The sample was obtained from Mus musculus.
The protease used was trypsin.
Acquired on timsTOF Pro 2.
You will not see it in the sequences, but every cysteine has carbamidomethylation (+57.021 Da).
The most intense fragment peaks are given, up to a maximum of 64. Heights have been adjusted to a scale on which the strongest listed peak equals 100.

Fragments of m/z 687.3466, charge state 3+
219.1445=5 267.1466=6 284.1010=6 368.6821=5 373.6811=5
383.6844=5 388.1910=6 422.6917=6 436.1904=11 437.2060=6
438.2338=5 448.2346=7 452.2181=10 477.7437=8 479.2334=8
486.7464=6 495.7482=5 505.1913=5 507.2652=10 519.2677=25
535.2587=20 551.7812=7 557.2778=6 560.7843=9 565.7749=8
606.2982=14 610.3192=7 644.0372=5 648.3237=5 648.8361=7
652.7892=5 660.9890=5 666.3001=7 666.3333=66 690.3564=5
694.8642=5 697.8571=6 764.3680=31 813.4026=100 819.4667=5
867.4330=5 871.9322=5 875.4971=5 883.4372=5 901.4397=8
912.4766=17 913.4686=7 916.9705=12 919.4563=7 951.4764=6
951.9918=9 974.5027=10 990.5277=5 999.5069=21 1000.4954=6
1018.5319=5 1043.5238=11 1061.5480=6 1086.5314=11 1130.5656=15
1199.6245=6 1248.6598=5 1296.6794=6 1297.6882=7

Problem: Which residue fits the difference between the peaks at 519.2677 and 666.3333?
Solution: Spacing 147.0656 -> phenylalanine (F), residue mass 147.0684.

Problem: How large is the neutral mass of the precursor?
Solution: 2059.018 Da; that is (m/z − 1.00728) times 3.

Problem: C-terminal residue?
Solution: Arginine (R)

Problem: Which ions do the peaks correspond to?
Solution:
448.2346 → y3
519.2677 → y4
666.3333 → y5
813.4026 → y6
912.4766 → y7
999.5069 → y8
1086.5314 → y9
1199.6245 → y10
1296.6794 → y11
648.8361 → y11++
867.4330 → y15++
951.4764 → y17++
764.3680 → b8
974.5027 → b10
1061.5480 → b11
697.8571 → b14++
648.3237 → y5-H2O
535.2587 → y9-NH3++
373.6811 → b8-H2O++
1043.5238 → b11-H2O
1130.5656 → b12-H2O
565.7749 → b12-H2O++
436.1904 → int(PNSH)
1297.6882 → y11 isotope

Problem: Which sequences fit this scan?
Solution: ASAPNSHVPLSSVFFASWR
Confidence: confident, 99%

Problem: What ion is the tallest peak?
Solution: That's y6 at m/z 813.4026, in other words the last 6 residues (FFASWR), charge 1+.

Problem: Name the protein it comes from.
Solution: Eosinophil peroxidase (Epx, P49290), residues 491 to 509.

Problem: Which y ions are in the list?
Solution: y3, y4, y5, y6, y7, y8, y9, y10, y11, y15 and y17.

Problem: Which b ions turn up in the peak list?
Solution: b8, b10, b11 and b14.